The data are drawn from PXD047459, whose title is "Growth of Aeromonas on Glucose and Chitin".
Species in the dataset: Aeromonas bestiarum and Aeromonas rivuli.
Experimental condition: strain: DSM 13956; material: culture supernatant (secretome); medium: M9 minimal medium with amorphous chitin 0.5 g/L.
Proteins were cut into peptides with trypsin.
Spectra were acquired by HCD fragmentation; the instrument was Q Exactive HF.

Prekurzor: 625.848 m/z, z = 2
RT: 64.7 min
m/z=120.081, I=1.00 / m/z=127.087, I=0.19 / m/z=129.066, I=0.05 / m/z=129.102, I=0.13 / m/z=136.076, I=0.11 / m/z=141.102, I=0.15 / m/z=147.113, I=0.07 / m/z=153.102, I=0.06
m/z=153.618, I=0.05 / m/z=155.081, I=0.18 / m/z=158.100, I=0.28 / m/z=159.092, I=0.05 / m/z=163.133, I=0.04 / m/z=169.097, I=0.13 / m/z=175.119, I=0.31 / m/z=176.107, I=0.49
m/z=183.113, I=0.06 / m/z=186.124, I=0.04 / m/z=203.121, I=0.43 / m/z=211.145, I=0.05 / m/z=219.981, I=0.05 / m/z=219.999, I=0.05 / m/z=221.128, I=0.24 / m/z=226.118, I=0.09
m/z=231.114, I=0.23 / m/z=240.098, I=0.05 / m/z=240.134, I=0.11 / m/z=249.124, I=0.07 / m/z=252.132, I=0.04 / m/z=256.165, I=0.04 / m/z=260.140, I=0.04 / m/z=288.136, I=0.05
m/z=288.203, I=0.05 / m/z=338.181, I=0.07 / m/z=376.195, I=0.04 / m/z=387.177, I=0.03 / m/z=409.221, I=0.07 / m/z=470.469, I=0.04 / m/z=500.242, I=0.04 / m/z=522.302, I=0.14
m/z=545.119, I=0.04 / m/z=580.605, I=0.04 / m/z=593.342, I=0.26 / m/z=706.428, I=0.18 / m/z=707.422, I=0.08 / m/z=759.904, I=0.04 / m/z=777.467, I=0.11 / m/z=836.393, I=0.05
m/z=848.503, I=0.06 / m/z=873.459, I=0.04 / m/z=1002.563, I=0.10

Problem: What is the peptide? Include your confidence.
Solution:
* FTGPAALALAYR	99%

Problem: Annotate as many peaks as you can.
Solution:
| m/z | ion |
|---|---|
| 175.119 | y1 |
| 338.181 | y2 |
| 409.221 | y3 |
| 522.302 | y4 |
| 593.342 | y5 |
| 706.428 | y6 |
| 777.467 | y7 |
| 848.503 | y8 |
| 1002.563 | y10 |
| 249.124 | b2 |
| 231.114 | b2-H2O |
| 288.136 | b3-H2O |
| 221.128 | a2 |
| 127.087 | internal GP-CO |
| 141.102 | internal PA-CO |
| 155.081 | internal GP |
| 169.097 | internal PA |
| 226.118 | internal GPA |
| 240.134 | internal PAA |
| 256.165 | internal AAL |
| 120.081 | imm(F) |
| 136.076 | imm(Y) |

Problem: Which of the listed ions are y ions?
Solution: y1, y2, y3, y4, y5, y6, y7, y8 and y10.

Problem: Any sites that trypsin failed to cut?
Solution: No site was missed.

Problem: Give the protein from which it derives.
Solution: Succinate dehydrogenase iron-sulfur subunit (SJS77_13095, A0AAW9F3Z7, Aeromonas caviae), residues 168 to 179; it is shared, with other genes numbering 7.

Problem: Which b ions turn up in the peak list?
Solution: b2.